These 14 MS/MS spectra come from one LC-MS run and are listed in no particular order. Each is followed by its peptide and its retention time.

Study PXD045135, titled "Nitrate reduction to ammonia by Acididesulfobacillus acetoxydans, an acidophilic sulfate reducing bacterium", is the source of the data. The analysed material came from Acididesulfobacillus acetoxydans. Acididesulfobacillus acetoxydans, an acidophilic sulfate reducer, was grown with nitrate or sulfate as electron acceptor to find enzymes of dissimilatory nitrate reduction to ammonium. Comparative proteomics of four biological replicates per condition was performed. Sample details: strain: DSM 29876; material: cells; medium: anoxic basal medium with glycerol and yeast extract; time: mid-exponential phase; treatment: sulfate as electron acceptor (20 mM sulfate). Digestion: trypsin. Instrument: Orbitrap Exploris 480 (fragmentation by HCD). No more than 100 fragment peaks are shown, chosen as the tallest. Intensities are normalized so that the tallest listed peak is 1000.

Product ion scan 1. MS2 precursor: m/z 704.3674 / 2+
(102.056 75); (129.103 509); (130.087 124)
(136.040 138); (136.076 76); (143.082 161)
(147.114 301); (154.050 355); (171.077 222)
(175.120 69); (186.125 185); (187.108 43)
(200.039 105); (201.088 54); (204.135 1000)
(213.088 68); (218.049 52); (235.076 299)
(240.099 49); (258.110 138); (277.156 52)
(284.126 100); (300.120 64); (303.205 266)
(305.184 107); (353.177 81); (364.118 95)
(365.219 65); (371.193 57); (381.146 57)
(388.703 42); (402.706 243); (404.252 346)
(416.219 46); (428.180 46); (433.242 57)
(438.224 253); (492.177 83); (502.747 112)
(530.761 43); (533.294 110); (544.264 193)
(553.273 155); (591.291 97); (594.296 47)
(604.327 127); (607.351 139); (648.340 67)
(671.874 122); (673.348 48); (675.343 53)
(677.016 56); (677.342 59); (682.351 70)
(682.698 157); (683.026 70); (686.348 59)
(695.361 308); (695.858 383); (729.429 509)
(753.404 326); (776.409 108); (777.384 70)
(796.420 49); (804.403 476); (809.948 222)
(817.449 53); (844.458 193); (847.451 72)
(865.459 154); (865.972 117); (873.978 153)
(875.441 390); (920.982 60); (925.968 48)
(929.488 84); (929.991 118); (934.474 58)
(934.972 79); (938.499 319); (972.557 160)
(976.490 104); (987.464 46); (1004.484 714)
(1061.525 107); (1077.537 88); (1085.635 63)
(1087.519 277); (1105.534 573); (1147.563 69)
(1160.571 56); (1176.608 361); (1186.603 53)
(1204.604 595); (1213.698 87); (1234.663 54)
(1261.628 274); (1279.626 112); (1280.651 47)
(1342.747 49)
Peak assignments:
102.056: immonium E
129.103: y1-H2O
130.087: y1-NH3
147.114: y1
186.125: y2-H2O
187.108: y2-NH3
201.088: int(AE)
204.135: y2
303.205: y3
402.706: b7(2+)
404.252: y4
438.224: b8(2+)
502.747: b9(2+)
533.294: y5
544.264: b10-H2O(2+)
553.273: b10(2+)
591.291: b5
594.296: b11-NH3(2+)
604.327: y6
695.361: precursor-H2O(2+)
695.858: precursor-NH3(2+)
776.409: a7
804.403: b7
817.449: y8
847.451: a8
875.441: b8
976.490: a9
987.464: b9-NH3
1004.484: b9
1077.537: a10
1087.519: b10-H2O
1105.534: b10
1176.608: a11
1186.603: b11-H2O
1204.604: b11
1261.628: b12
Peptide call: RFTGENVAETVGK - 99%
Further peaks fit a co-eluting peptide: SM[+15.9949]EQIYEGAIKDPAKQGTK, charge 3, m/z 704.02; its peaks: b2 235.076, y3 305.184, b3 364.118, y4 433.242, b4 492.177, y7 729.429, y8 844.458, y9 972.557, y10 1085.635, y12 1213.698, y13 1342.747
Retention time: 13.7 min

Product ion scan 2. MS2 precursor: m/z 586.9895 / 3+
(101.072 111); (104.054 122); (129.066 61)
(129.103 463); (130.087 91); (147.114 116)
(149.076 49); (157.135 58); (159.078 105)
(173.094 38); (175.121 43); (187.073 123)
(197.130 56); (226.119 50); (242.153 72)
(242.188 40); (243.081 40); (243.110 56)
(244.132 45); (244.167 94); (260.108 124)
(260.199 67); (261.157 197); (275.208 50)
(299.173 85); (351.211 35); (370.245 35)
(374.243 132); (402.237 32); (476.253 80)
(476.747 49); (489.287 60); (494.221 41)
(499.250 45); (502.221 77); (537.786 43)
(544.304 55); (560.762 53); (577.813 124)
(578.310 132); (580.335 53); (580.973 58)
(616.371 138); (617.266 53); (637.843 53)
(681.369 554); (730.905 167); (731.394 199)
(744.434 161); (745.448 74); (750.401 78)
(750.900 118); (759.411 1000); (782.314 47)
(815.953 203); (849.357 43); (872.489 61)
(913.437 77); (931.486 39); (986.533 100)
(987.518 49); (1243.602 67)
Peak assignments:
101.072: a2
129.066: b2
129.103: y1-H2O
130.087: y1-NH3
147.114: y1
159.078: int(SA)
226.119: int(GVS-H2O)
242.153: b3
242.188: int(LK)
244.132: int(GVS)
275.208: y2
299.173: b4
370.245: int(QLK)
499.250: b11-NH3(2+)
544.304: y16(3+)
580.335: y11(2+)
580.973: precursor-H2O(3+)
637.843: y12(2+)
681.369: y13(2+)
730.905: y14(2+)
745.448: y7
750.401: y15-H2O(2+)
750.900: y15-NH3(2+)
759.411: y15(2+)
815.953: y16(2+)
986.533: y10-NH3
1243.602: b14
Peptide call: GALGVSDRGNSAASQLKK - 99%
Further peaks fit a co-eluting peptide: GENQQEILNK, charge 2, m/z 586.80; its peaks: b2 187.073, y2 261.157, y3 374.243, y5 616.371, y6 744.434, y7 872.489
Retention time: 9.5 min

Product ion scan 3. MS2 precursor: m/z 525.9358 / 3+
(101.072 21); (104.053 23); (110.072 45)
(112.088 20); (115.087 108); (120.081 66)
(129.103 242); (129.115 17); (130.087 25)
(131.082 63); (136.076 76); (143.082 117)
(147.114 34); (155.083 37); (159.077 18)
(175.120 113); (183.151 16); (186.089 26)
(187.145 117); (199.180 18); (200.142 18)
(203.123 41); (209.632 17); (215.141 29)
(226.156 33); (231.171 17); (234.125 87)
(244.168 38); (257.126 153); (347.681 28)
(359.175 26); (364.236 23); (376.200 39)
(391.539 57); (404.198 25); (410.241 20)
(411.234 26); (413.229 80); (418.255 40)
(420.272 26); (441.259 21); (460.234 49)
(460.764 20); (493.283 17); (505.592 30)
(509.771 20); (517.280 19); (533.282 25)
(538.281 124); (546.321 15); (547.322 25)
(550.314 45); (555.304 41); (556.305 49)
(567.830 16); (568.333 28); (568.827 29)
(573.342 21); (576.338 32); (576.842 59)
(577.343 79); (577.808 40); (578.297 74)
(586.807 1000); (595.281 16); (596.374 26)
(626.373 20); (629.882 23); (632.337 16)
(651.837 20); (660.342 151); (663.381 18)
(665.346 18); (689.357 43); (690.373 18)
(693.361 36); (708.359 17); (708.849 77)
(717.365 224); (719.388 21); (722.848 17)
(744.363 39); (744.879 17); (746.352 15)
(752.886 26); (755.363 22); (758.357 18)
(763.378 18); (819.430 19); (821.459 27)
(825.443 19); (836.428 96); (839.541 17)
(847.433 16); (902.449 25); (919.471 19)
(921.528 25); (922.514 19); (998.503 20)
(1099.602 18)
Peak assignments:
112.088: immonium R-NH3
115.087: a2
120.081: immonium F
129.115: immonium R
143.082: b2
155.083: int(PG)
175.120: y1
186.089: int(AN)
209.632: y3(2+)
257.126: b3
359.175: int(NFP)
376.200: a4
404.198: b4
410.241: int(PGVGV)
418.255: y3
460.234: y8(2+)
509.771: y9(2+)
533.282: y4
538.281: y10(2+)
577.808: y11-H2O(2+)
578.297: y11-NH3(2+)
586.807: y11(2+)
660.342: y12(2+)
708.359: y13-H2O(2+)
708.849: y13-NH3(2+)
717.365: y13(2+)
744.363: y14-NH3(2+)
746.352: y6-NH3
752.886: y14(2+)
763.378: y6
919.471: y8
Peptide call: AANFPGVGVTEDSRR - 99%
Further peaks fit a co-eluting peptide: LLHEEAKVL, charge 2, m/z 526.32; its peaks: y2 231.171, b3 364.236, b4 493.283, b6 693.361, b7 821.459
Retention time: 16.5 min

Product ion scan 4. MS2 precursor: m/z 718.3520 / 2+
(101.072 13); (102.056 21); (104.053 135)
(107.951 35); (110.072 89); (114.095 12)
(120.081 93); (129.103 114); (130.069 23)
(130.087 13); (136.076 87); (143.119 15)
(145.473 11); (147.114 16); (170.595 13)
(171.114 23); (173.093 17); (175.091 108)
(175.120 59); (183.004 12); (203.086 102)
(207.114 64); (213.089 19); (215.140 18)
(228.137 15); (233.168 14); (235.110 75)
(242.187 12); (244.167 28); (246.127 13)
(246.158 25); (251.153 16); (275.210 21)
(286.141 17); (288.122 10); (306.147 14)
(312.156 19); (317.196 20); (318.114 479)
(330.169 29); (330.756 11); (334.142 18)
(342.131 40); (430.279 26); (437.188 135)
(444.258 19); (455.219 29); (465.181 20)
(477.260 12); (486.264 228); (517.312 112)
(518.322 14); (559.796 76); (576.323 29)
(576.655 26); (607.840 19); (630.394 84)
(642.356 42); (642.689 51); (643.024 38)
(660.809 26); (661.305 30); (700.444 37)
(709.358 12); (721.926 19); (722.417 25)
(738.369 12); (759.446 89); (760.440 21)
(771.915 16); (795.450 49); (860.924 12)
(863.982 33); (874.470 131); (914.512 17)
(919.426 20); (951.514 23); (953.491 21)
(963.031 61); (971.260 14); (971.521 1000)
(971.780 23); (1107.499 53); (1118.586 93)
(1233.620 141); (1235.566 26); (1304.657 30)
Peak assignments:
102.056: immonium E
104.053: immonium M
120.081: immonium F
175.091: a2
175.120: y1
203.086: b2
213.089: int(PD)
246.158: y2
312.156: int(EIS-H2O)
317.196: y3
318.114: b3
330.169: int(EIS)
334.142: int(ADF)
342.131: int(PDE)
430.279: y4
437.188: a4
455.219: int(PDEI)
465.181: b4
477.260: y9-H2O(2+)
486.264: y9(2+)
517.312: y5
559.796: y10(2+)
630.394: y6
709.358: precursor-H2O(2+)
759.446: y7
874.470: y8
971.521: y9
1118.586: y10
1233.620: y11
1304.657: y12
Peptide call: MADFPDEISLAAR - 99%
Retention time: 30.7 min

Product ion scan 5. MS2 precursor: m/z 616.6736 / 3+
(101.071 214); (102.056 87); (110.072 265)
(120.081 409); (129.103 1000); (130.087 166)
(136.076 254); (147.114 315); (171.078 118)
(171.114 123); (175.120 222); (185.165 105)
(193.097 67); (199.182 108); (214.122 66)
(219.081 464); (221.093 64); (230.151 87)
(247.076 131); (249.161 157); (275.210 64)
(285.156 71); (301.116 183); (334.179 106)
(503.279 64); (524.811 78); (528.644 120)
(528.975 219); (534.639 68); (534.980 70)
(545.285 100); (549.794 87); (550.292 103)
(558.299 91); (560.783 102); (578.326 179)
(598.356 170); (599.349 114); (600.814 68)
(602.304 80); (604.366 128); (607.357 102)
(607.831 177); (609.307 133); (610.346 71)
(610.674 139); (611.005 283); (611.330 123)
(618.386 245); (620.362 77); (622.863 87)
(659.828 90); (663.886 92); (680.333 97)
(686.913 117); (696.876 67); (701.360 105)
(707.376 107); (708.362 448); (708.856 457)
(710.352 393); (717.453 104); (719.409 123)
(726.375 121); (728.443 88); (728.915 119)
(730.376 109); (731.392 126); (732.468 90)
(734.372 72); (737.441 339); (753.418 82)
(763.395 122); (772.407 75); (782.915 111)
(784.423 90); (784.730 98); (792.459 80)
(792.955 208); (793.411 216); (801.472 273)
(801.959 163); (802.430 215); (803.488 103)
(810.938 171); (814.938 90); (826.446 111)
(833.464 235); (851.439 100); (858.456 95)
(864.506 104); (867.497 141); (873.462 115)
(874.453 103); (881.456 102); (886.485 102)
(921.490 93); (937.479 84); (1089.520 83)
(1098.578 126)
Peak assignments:
101.071: immonium Q
102.056: immonium E
129.103: y1-H2O
130.087: y1-NH3
147.114: y1
219.081: a2
247.076: b2
275.210: y2
578.326: y15(3+)
604.366: y5
610.674: precursor-H2O(3+)
611.005: precursor-H2O(3+)+i
622.863: y11(2+)
680.333: b12(2+)
686.913: y12(2+)
728.443: y13-H2O(2+)
728.915: y13-NH3(2+)
732.468: y6
737.441: y13(2+)
792.459: y14-H2O(2+)
792.955: y14-NH3(2+)
801.472: y14(2+)
803.488: y7
851.439: b15(2+)
858.456: y15-NH3(2+)
Peptide call: DMQTKAEQLAKDLTKK - 99%
Retention time: 25.9 min

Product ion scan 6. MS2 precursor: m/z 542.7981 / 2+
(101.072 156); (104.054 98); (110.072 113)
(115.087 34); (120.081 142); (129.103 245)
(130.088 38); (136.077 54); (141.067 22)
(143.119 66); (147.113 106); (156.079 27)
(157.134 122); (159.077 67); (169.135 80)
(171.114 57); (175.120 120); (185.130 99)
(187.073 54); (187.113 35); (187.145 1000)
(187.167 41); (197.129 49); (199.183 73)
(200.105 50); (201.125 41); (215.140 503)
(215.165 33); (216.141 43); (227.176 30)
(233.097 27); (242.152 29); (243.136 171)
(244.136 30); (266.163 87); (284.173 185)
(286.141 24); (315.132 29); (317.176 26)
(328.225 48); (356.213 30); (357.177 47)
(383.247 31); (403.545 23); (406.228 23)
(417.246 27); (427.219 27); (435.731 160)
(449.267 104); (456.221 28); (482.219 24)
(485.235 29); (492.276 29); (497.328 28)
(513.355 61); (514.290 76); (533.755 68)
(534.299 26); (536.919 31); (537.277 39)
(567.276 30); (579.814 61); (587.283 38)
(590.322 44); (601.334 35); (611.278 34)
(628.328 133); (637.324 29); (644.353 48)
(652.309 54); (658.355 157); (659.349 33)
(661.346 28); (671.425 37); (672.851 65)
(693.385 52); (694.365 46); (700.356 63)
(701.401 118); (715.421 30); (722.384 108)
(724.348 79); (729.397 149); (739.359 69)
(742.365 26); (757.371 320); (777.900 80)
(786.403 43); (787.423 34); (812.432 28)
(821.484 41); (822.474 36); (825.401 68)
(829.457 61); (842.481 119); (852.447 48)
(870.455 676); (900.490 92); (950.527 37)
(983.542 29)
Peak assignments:
104.054: immonium M
110.072: immonium H
129.103: y1-H2O
130.088: y1-NH3
147.113: y1
187.145: a2
197.129: b2-H2O
199.183: int(LL-CO)
215.140: b2
227.176: int(LL)
243.136: int(LE)
266.163: y2-H2O
284.173: y2
328.225: b3
383.247: y3
427.219: y7-NH3(2+)
435.731: y7(2+)
482.219: int(NMVH)
492.276: y8(2+)
628.328: y5
739.359: y6-H2O
757.371: y6
852.447: y7-H2O
870.455: y7
983.542: y8
Peptide call: TLLENMVHK - 99%
Further peaks fit a co-eluting peptide: VADAQIQVADAHEKGFWKR, charge 4, m/z 543.04; its peaks: b2 171.114, y1 175.120, b3 286.141, b4 357.177, y5 693.385, y6 821.484, y7 950.527
Retention time: 18.8 min

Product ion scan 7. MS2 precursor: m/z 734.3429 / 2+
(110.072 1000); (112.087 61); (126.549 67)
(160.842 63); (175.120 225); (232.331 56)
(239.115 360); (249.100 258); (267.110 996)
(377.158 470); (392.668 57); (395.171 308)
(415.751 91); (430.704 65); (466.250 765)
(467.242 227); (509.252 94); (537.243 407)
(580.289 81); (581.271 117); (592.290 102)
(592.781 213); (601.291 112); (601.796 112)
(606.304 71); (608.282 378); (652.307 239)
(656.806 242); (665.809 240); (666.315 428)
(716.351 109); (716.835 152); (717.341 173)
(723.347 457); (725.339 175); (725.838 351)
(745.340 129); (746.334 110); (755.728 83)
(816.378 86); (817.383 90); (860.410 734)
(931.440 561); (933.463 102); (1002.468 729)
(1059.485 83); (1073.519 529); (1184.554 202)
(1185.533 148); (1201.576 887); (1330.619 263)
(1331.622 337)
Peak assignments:
110.072: immonium H
112.087: immonium R-NH3
175.120: y1
239.115: a2
249.100: b2-H2O
267.110: b2
377.158: b3-H2O
395.171: b3
430.704: y8(2+)
466.250: y4
509.252: a5
537.243: b5
580.289: a6
581.271: y5
592.290: y12-H2O(2+)
592.781: y12-NH3(2+)
601.291: y12(2+)
601.796: y12(2+)+i
608.282: b6
652.307: y6
656.806: y13-H2O(2+)
665.809: y13(2+)
717.341: a7
723.347: y7
725.339: precursor-H2O(2+)
725.838: precursor-NH3(2+)
745.340: b7
816.378: b8
817.383: b8+i
860.410: y8
931.440: y9
1002.468: y10
1073.519: y11
1184.554: y12-NH3
1201.576: y12
1330.619: y13
1331.622: y13+i
Peptide call: HEQAAAHAADGYAR - 99%
Retention time: 5.5 min

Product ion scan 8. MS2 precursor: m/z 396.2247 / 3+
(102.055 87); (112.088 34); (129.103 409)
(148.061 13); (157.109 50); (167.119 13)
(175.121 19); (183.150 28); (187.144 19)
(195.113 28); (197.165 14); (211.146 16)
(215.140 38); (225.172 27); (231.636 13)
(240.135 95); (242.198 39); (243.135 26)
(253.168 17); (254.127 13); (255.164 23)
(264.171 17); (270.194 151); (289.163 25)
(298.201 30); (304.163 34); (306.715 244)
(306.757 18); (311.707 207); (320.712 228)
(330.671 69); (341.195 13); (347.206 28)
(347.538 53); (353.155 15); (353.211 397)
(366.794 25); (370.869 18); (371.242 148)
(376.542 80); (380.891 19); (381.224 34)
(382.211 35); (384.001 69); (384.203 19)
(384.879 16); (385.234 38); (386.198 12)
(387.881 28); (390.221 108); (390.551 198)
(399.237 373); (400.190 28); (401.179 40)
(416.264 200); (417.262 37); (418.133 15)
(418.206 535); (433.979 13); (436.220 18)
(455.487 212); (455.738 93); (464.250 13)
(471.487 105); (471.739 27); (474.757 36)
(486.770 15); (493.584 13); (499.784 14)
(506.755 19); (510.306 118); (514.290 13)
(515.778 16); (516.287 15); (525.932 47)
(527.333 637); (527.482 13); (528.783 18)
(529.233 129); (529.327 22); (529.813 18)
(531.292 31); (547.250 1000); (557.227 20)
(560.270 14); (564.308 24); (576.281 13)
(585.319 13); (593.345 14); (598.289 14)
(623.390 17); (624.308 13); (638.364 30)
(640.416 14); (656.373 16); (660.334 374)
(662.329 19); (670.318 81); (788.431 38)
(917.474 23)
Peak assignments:
102.055: immonium E
112.088: immonium R-NH3
148.061: y1
215.140: int(LE-CO)
242.198: a2
243.135: int(LE)
253.168: b2-NH3
255.164: b4-H2O(2+)
264.171: b4(2+)
270.194: b2
304.163: y2
311.707: b5-H2O(2+)
320.712: b5(2+)
330.671: y5(2+)
371.242: a3
381.224: b3-H2O
382.211: b3-NH3
385.234: b6(2+)
390.221: precursor-H2O(3+)
390.551: precursor-NH3(3+)
399.237: b3
401.179: y3-NH3
418.206: y3
510.306: b4-NH3
515.778: y8(2+)
527.333: b4
529.233: y4-H2O
547.250: y4
623.390: b5-NH3
640.416: b5
660.334: y5
788.431: y6
917.474: y7
Peptide call: RLEKLENRE - 99%
Retention time: 6.1 min

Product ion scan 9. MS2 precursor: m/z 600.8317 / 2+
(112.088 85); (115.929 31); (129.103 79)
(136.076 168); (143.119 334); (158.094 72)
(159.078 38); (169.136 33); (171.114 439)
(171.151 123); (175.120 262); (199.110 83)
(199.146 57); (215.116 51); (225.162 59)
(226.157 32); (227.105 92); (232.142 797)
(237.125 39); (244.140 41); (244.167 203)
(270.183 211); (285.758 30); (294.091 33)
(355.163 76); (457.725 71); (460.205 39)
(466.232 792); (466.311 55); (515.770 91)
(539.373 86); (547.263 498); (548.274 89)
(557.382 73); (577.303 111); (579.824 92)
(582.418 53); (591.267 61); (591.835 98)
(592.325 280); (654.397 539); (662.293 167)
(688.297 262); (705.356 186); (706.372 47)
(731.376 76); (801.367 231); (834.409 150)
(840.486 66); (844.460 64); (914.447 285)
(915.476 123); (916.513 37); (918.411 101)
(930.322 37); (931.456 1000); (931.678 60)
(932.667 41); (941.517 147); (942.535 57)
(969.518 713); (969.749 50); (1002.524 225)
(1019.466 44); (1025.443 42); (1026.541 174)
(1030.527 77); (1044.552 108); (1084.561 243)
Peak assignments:
112.088: immonium R-NH3
129.103: a2
158.094: y1-NH3
175.120: y1
215.116: y2-NH3
232.142: y2
270.183: b3
457.725: y7-NH3(2+)
539.373: b5
547.263: y4
592.325: precursor-NH3(2+)
654.397: b6
662.293: y5
801.367: y6-NH3
840.486: b7
914.447: y7-NH3
969.518: b8
1026.541: b9
1044.552: y8
1084.561: y9-NH3
Peptide call: VGIIRDWEGR - 99%
Further peaks fit a co-eluting peptide: GIVPEQGFEPK, charge 2, m/z 600.82; its peaks: b2 171.114, y2 244.167, y5 577.303, y6 705.356, y7 834.409, y8 931.456, y9 1030.527
Retention time: 21.1 min

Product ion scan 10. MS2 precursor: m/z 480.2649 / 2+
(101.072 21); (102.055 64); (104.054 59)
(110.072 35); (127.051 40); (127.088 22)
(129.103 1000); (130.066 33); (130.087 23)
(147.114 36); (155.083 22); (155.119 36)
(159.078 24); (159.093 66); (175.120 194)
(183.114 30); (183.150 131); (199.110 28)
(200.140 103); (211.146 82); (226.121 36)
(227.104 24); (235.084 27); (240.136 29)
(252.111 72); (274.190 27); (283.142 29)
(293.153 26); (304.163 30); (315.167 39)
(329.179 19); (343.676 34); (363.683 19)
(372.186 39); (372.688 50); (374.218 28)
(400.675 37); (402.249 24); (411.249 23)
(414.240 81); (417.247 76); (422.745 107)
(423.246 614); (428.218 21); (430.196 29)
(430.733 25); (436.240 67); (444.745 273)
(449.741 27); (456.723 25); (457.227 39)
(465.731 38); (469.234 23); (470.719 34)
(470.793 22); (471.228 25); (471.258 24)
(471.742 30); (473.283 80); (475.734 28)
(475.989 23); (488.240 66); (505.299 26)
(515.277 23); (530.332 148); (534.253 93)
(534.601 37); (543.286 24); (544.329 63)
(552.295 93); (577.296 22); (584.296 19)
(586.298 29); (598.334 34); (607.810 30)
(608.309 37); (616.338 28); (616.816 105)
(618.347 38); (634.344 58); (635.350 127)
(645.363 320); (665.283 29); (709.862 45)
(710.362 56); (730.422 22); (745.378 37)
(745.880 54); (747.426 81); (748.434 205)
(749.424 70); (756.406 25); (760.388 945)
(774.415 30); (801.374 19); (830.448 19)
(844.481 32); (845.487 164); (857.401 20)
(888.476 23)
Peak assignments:
102.055: immonium E
175.120: y1
183.114: b2-NH3
200.140: b2
304.163: y2
315.167: b3
372.186: y6-NH3(2+)
417.247: y3
430.196: b4
444.745: y7(2+)
471.258: precursor-H2O(2+)
530.332: y4
543.286: b5
645.363: y5
760.388: y6
888.476: y7
Peptide call: AKDDILER - 99%
Retention time: 9.5 min

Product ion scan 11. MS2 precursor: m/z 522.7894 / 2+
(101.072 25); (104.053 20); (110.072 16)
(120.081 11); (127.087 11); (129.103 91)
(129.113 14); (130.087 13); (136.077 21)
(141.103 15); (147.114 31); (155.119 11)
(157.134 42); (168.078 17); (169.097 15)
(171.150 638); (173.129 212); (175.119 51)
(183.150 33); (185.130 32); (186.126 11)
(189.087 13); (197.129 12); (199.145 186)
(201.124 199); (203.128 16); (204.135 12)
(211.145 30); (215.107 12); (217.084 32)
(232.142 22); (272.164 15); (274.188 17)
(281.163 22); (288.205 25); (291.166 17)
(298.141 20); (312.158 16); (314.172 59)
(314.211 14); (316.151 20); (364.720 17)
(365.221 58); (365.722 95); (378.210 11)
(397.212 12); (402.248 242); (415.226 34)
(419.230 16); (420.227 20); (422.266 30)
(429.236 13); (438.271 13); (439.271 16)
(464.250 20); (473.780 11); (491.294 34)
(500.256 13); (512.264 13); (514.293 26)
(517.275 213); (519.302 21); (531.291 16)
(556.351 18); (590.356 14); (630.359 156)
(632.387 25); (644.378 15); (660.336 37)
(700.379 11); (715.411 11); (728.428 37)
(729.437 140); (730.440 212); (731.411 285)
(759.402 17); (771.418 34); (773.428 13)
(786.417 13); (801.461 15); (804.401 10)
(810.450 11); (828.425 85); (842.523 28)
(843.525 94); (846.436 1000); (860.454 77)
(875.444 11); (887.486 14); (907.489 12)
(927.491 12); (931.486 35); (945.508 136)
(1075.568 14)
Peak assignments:
129.113: immonium R
171.150: a2
175.119: y1
189.087: int(DT-CO)
199.145: b2
217.084: int(DT)
232.142: y2
298.141: int(VDT-H2O)
314.172: b3
316.151: int(VDT)
397.212: b4-H2O
402.248: y4
415.226: b4
429.236: int(VDTL)
464.250: y9-H2O(2+)
517.275: y5
630.359: y6
731.411: y7
828.425: y8-H2O
846.436: y8
927.491: y9-H2O
945.508: y9
Peptide call: VVDTLDGLGR - 99%
Retention time: 20.4 min

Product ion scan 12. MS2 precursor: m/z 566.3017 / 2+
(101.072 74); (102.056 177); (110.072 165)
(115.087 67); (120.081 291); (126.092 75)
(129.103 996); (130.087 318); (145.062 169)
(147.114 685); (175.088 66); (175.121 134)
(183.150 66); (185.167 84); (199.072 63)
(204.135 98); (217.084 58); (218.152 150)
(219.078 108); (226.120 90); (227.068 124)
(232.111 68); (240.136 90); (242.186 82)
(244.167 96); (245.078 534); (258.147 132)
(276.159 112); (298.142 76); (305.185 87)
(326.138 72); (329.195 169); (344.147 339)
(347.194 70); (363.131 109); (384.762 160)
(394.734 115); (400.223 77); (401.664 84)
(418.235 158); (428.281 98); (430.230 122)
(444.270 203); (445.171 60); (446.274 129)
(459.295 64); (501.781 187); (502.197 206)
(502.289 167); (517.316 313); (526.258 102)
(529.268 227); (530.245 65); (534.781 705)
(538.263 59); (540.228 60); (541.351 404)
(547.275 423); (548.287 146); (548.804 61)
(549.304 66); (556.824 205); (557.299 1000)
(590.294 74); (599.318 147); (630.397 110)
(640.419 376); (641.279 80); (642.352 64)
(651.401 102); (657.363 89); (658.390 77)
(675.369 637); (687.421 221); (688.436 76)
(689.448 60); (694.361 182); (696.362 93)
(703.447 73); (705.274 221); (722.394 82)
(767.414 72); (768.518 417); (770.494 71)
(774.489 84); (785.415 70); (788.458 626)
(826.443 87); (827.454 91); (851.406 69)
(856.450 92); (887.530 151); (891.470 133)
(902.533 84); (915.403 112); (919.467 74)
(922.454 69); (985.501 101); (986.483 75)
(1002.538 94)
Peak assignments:
102.056: a1
129.103: y1-H2O
130.087: y1-NH3
147.114: y1
217.084: a2
227.068: b2-H2O
242.186: int(LK)
245.078: b2
258.147: y2-H2O
276.159: y2
326.138: b3-H2O
344.147: b3
347.194: y3
394.734: y7(2+)
400.223: y4-H2O
418.235: y4
444.270: y8(2+)
501.781: y9(2+)
529.268: y5-H2O
530.245: y5-NH3
547.275: y5
557.299: precursor-H2O(2+)
657.363: y6-H2O
675.369: y6
696.362: b6-H2O
767.414: b7-H2O
785.415: b7
788.458: y7
856.450: b8
887.530: y8
985.501: b9
1002.538: y9
Peptide call: EDVLKEAAEK - 99%
Retention time: 11.1 min

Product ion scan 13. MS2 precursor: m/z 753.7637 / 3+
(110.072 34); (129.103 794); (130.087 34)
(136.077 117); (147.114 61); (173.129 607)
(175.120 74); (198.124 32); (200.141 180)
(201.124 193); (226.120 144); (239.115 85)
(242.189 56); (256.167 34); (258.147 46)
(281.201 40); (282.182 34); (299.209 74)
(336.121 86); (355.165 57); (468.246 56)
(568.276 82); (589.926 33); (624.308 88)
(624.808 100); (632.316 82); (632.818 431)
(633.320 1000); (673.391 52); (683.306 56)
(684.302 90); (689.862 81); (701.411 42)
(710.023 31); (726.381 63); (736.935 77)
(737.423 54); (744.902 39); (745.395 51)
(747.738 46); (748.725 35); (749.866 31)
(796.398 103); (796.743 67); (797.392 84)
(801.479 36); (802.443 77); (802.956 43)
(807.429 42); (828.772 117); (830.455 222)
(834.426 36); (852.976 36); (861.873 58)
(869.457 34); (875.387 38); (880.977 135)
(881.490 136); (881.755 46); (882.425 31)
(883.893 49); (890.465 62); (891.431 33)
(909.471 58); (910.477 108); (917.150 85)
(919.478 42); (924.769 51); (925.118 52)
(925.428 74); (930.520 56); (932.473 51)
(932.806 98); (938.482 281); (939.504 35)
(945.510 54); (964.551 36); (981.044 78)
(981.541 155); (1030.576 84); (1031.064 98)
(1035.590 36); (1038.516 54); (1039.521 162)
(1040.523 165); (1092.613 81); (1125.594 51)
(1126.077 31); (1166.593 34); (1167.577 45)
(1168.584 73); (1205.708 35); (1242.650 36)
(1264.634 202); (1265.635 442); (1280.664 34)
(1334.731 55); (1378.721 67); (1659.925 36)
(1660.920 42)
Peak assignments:
129.103: y1-H2O
130.087: y1-NH3
136.077: immonium Y
147.114: y1
200.141: b2
258.147: y2-H2O
281.201: b3-H2O
282.182: b3-NH3
299.209: b3
673.391: y6
801.479: y7
830.455: y15(2+)
880.977: y16(2+)
930.520: y17(2+)
964.551: y8
981.044: y18(2+)
981.541: y18(2+)+i
1030.576: y19(2+)
1035.590: y9
1092.613: y10
1205.708: y11
1334.731: y12
1659.925: y15
1660.920: y15+i
Peptide call: AKVTVTPEVELGAYKGLQVEK - 99%
Further peaks fit a co-eluting peptide: KLPQELIDTYER, charge 2, m/z 752.91; its peaks: y1 175.120, b2 242.189, y4 568.276, y5 683.306, y7 909.471, y8 1038.516
Retention time: 24.5 min

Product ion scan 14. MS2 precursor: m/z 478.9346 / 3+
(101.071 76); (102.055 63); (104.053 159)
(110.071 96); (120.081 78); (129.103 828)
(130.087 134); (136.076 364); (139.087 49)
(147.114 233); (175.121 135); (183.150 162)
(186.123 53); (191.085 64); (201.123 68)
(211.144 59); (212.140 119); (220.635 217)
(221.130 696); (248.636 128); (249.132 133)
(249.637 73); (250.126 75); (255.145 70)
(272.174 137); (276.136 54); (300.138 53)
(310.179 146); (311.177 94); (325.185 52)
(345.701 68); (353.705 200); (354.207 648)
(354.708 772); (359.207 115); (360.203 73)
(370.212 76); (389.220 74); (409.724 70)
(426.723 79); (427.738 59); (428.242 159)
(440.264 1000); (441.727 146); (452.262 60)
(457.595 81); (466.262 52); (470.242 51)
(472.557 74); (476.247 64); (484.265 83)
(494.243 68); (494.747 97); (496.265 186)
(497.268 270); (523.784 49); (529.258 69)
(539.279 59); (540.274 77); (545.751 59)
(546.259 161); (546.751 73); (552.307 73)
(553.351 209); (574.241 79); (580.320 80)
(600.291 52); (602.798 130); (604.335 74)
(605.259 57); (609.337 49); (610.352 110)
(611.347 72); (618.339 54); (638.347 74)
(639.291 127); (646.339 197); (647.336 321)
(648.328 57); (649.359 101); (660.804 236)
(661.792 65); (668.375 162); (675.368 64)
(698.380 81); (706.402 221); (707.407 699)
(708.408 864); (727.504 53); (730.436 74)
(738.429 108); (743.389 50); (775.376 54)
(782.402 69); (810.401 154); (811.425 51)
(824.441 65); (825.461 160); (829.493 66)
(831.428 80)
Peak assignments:
104.053: immonium M
136.076: immonium Y
175.121: y1
212.140: b2-CH4SO
220.635: y4(2+)
255.145: y2-NH3
272.174: y2
276.136: b2
389.220: b3
440.264: y4
441.727: b7(2+)
476.247: b4
523.784: y9(2+)
553.351: y5
580.320: y10(2+)
668.375: y6
831.428: y7
Peptide call: M[+15.9949]KISKYDLPAPR - 99%
Retention time: 12.0 min